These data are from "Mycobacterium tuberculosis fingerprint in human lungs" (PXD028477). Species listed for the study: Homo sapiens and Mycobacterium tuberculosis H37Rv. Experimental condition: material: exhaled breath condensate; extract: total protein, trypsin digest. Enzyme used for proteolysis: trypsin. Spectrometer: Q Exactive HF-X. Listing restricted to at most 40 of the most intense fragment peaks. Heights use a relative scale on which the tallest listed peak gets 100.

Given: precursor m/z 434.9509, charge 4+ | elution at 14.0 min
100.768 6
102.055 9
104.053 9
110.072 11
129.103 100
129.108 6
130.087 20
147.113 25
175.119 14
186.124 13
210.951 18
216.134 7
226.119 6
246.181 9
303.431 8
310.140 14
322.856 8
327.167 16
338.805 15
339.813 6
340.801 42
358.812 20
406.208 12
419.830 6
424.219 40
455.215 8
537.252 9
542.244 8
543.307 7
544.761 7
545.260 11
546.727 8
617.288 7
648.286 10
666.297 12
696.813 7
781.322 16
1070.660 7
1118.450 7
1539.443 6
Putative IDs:
1) ESKPPDSSKDEC[Carbamidomethyl]MVK	confident, 99%
Theoretical neutral mass: 1735.7757 Da
Matched intensity: 55%
Cleavages seen: 9 of 14
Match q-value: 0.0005
Protein's organism: Bos taurus
Precursor neutral mass: 1735.774 Da
Marked peaks: a1 at 102.055 | immonium M at 104.053 | y1-H2O at 129.103 | y1-NH3 at 130.087 | y1 at 147.113 | y2 at 246.181 | int(PPD) at 310.140 | b3-H2O at 327.167 | b4-H2O at 424.219 | y7^2 at 455.215 | y4 at 537.252 | y9^2 at 542.244 | y11^2 at 648.286 | y5 at 666.297 | y12^2 at 696.813 | y6 at 781.322